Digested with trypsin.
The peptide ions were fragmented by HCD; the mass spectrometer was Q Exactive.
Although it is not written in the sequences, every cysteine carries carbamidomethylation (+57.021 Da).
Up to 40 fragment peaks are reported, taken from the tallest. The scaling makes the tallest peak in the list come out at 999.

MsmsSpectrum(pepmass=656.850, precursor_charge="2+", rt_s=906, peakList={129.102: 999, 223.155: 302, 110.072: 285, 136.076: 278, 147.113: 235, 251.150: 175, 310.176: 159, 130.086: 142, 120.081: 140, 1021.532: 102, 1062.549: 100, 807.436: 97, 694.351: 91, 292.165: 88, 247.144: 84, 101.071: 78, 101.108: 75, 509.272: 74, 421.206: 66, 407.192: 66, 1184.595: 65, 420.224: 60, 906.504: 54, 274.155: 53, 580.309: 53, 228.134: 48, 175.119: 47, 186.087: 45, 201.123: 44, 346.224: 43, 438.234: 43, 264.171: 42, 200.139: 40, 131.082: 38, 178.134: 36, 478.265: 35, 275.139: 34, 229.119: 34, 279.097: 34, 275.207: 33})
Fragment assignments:
147.113  y1
310.176  y2
438.234  y3
509.272  y4
580.309  y5
694.351  y6
807.436  y7
906.504  y8
1021.532  y9
1184.595  y10
292.165  b2
407.192  b3
129.102  y1-H2O
130.086  y1-NH3
420.224  y3-H2O
421.206  y3-NH3
274.155  b2-H2O
275.139  b2-NH3
101.108  a1
264.171  a2
186.087  internal-NA
200.139  internal-LN-CO
228.134  internal-LN
279.097  internal-YD
101.071  imm Q
136.076  imm Y
Best hit: KYDVLNAAQYK [confident]
Modified residues: none
Elemental formula: C60H93N15O18
Calculated monoisotopic mass: 1311.6823 Da
Matched intensity: 69%
Bonds covered: 10 of 10
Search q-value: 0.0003
Neutral mass: 1311.685 Da
Order not shown by the fragments: none